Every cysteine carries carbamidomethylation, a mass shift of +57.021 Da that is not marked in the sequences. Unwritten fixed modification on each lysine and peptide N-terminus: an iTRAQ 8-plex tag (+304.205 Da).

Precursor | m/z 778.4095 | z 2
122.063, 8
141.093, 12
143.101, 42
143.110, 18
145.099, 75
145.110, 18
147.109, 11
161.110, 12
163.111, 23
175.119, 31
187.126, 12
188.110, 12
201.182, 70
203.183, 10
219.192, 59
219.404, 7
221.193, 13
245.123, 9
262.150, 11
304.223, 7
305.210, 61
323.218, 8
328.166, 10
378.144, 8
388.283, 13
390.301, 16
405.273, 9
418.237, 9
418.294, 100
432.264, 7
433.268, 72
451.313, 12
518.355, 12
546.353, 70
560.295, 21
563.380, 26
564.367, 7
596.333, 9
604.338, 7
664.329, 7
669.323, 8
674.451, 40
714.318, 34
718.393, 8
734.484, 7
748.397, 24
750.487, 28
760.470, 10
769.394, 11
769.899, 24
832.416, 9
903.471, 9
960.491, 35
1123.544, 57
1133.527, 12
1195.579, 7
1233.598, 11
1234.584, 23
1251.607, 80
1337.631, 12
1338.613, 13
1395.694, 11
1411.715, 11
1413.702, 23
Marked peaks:
175.119: y1 +R
262.150: y2 +S
418.237: y4 +GV
604.338: y6 +SV
718.393: y7 +N
832.416: y8 +N
903.471: y9 +A
960.491: y10 +G
1123.544: y11 +Y
433.268: b1 +Q
596.333: b2 +Y
1195.579: b9
245.123: y2-NH3
405.273: a1
769.394: precursor-H2O 2+
769.899: precursor-NH3 2+
305.210: whole tag
Candidate: QYGANNSVGVSR (very high)
Intensity explained: 26% | Residues the ladder does not order: S7-V8

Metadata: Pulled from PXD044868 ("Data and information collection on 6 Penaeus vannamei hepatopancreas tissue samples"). Species: Penaeus vannamei. Recorded for this sample: material: hepatopancreas; treatment: white spot syndrome virus infection; time: 12 h post infection. Proteolysis: trypsin. Acquisition instrument: Q Exactive HF.